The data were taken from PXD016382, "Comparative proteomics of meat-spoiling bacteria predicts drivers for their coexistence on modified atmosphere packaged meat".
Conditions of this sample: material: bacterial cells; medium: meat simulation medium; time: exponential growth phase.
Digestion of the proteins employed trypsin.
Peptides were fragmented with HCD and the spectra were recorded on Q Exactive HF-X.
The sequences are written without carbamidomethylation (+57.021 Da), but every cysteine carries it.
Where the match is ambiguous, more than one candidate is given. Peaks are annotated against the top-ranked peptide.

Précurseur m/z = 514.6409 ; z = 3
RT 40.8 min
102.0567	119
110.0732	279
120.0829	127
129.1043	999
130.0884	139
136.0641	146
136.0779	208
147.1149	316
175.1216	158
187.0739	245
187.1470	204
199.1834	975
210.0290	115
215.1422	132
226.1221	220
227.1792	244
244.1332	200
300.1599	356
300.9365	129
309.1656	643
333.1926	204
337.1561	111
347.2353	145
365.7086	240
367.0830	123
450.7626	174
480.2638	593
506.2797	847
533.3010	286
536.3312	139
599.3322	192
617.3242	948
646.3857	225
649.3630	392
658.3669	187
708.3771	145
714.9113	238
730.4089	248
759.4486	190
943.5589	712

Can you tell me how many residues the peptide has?
14 residues long.

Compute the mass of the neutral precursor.
Subtract 1.00728 from the m/z and multiply the result by 3: 1540.901 Da.

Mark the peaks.
- 147.1149: y1
- 347.2353: y3
- 533.3010: y5
- 646.3857: y6
- 943.5589: y9
- 536.3312: y10++
- 658.3669: y12++
- 714.9113: y13++
- 227.1792: b2
- 129.1043: y1-H2O
- 130.0884: y1-NH3
- 649.3630: y12-H2O++
- 199.1834: a2
- 102.0567: Imm-E

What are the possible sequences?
{"IIEDKPTVIGESIK": "99%"}
Likely also present: EGLIHFASR, charge 2, m/z 515.28; its peaks: y1 175.1216, b2 187.0739, b3 300.1599, y3 333.1926, y4 480.2638, y5 617.3242, y6 730.4089